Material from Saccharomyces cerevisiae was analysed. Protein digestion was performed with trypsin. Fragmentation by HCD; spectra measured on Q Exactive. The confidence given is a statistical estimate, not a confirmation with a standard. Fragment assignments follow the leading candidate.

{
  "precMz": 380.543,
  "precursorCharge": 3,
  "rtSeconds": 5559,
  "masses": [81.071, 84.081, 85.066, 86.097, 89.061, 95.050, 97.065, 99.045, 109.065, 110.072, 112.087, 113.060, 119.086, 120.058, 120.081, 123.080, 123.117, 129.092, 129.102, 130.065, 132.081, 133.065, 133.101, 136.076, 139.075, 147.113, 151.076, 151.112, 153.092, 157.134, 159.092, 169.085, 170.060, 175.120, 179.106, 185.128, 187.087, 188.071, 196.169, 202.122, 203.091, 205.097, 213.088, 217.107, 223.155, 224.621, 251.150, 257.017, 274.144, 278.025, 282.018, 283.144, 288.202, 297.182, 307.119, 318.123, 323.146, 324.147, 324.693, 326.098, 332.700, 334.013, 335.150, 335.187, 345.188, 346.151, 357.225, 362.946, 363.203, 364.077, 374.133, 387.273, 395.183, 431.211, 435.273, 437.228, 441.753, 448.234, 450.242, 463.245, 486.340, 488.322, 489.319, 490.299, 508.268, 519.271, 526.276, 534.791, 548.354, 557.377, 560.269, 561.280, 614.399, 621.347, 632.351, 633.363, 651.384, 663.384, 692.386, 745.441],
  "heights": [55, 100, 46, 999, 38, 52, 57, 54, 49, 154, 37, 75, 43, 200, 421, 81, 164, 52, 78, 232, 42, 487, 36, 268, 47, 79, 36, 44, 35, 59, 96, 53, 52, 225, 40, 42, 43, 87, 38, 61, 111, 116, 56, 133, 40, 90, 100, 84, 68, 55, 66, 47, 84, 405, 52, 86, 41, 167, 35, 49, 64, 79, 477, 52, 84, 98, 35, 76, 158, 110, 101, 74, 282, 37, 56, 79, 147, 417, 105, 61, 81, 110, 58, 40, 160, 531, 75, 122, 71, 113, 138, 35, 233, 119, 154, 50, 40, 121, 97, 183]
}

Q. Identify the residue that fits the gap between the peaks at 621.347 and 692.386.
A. Taking the difference yields 71.039, in agreement with alanine (A), residue mass 71.037.

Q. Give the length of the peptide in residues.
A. 9 residues.

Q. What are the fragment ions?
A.
175.120	y1 +R
335.150	y2 +C[Carbamidomethyl]
448.234	y3 +L
224.621	y3(2+)
519.271	y4 +A
632.351	y5 +L
745.441	y6 +L
441.753	y7(2+) +H
534.791	y8(2+) +W
395.183	b3 +AWH
508.268	b4 +L
621.347	b5 +L
692.386	b6 +A
318.123	y2-NH3
431.211	y3-NH3
526.276	y8-NH3(2+)
435.273	int. HLLA
437.228	int. WHL
86.097	immonium L/I
110.072	immonium H
112.087	immonium R-NH3
159.092	immonium W

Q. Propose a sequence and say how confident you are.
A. AWHLLALC[Carbamidomethyl]R
Assignment confidence: near certain
Next best: -

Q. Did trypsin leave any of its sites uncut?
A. The peptide contains none.